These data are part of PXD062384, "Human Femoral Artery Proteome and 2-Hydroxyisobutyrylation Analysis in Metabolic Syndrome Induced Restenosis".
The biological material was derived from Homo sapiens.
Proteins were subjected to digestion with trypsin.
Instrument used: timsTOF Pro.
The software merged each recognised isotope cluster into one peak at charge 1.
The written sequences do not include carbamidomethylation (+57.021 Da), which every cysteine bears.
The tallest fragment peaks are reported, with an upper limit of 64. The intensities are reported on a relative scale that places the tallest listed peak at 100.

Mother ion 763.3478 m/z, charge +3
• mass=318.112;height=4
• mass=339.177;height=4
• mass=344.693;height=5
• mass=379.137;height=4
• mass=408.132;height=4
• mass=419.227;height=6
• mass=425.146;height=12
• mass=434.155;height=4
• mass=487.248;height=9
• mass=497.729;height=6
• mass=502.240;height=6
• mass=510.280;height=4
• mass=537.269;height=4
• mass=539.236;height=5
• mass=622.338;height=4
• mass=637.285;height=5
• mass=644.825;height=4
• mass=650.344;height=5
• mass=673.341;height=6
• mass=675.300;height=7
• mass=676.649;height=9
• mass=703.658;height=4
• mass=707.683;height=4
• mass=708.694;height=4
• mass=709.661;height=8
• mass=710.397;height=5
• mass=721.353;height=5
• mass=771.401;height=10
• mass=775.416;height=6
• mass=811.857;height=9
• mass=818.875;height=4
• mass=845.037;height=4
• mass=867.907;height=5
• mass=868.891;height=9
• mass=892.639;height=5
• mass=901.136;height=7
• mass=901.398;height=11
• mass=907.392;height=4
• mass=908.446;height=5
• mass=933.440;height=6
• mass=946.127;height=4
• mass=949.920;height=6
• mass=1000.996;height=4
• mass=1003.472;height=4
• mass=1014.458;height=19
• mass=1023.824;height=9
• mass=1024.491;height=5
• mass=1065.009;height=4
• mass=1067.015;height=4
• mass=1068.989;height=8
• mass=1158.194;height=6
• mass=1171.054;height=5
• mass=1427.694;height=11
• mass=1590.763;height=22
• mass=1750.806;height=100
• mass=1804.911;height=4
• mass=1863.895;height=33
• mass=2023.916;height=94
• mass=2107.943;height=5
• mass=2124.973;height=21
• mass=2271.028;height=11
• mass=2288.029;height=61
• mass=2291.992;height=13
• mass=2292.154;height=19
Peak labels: [(344.693, "y5(2+)"), (775.416, "y6"), (1427.694, "y11"), (1590.763, "y12"), (1750.806, "y13"), (1863.895, "y14"), (2023.916, "y15"), (2124.973, "y16"), (425.146, "b3"), (1003.472, "y15-18(2+)"), (2107.943, "y16-17"), (2288.029, "precursor"), (434.155, "internal CIC")]
First choice: YTCICYEGYRFSEQQRK (99%)
Mods: only the fixed ones | Formula: C99H146N28O31S2 | Monoisotopic mass: 2287.0150 Da | Precursor mass error: +2.9 ppm | Share of listed intensity explained: 54% | Backbone bonds with an ion: 8 of 16 | Stretches of unproven order: E7-F11, E13-K17